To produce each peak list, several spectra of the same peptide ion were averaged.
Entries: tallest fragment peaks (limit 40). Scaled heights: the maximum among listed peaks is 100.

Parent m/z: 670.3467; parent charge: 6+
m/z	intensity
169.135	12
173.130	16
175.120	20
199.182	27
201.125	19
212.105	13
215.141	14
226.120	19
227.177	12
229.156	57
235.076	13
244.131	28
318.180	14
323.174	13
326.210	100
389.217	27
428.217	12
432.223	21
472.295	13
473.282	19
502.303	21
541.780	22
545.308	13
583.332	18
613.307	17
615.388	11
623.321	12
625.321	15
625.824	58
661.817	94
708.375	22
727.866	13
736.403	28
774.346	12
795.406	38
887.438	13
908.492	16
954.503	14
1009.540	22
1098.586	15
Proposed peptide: LLDPNRFHDFAQFVEEQKNYRPVADAVAMLLAGNK (0.60); else other (0.40)
Ions assigned:
318.180,y3
389.217,y4
502.303,y5
615.388,y6
227.177,b2
727.866,b12^2
244.131,y2-NH3
199.182,a2

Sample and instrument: The sample was taken from Escherichia coli. Fragmentation method: HCD.